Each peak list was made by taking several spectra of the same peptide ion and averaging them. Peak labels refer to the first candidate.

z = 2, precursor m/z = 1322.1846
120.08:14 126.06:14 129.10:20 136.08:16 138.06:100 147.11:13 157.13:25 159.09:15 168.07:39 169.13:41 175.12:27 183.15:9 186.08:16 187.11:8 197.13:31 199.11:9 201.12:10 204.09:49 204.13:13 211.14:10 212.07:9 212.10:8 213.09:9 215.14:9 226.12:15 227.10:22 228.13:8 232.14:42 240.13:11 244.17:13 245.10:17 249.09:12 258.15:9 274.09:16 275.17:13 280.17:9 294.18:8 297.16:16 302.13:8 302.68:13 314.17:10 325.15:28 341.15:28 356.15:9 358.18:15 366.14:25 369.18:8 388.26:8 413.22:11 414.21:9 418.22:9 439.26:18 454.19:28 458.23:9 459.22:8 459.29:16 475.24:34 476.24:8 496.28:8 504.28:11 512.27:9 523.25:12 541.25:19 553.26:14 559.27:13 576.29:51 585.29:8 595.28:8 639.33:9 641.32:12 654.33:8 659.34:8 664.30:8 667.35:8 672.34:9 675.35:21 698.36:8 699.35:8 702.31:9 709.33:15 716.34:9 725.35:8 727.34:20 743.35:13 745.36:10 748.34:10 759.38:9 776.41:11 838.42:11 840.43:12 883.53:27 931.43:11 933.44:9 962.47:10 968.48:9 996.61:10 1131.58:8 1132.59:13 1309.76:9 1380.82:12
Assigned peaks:
147.11,y1 +K
204.13,y2 +G
275.17,y3 +A
388.26,y4 +L
459.29,y5 +A
883.53,y9
996.61,y10 +L
1309.76,y13 +ALE
1380.82,y14 +A
249.09,b2 +M[Oxidation]T
129.10,y1-H2O
187.11,y2-NH3
258.15,y3-NH3
Interpretation: M[Oxidation]TAPM[Oxidation]LTEQEVAALELPDLVALAGK
Reliability: probable
Also possible: nothing close
Molecular formula: C115H195N27O39S2 | Calculated mass: 2642.3547 Da | Backbone bonds with an ion: 10 of 24

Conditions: Sample organism: Escherichia coli. Fragmentation = HCD.